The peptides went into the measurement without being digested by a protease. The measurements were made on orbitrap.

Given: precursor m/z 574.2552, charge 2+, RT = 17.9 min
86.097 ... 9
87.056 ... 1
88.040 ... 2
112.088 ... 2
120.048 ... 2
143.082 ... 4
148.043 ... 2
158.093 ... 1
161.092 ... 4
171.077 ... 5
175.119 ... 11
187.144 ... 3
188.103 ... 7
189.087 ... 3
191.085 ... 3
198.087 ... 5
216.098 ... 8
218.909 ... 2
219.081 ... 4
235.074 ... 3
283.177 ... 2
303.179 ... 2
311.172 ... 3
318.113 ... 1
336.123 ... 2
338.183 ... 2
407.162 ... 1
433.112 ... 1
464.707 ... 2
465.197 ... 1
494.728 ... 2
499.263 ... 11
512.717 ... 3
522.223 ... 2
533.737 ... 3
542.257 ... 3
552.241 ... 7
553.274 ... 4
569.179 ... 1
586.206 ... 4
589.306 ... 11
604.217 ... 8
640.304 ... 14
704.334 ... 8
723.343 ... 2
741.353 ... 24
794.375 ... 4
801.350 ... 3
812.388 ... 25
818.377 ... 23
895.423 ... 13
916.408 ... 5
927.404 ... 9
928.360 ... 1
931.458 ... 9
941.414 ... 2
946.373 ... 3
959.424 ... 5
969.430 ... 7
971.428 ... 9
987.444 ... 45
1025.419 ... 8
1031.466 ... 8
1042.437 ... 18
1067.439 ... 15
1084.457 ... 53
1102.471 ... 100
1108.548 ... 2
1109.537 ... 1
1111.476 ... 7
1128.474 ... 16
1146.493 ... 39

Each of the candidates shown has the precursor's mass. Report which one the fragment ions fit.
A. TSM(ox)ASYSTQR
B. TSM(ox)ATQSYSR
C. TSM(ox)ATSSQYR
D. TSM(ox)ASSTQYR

TSM(ox)ATSSQYR, labeled C. Match counts for b and y ions: 8 for A, 8 for B, 10 for C and 8 for D.

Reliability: secure, 99%
Fragment annotation:
mz,ion
812.388,y7+
741.353,y6+
640.304,y5+
895.423,y8-CH4SO+
175.119,y1+
171.077,b2-H2O+
959.424,y8+
161.092,a2+
553.274,y4+
794.375,y7-H2O+
189.087,b2+
542.257,parent-CH4SO++
941.414,y8-H2O+
338.183,y2+
723.343,y6-H2O+
336.123,b3+
112.088,R-NH3 immonium
158.093,y1-NH3+
318.113,b3-H2O+
407.162,b4+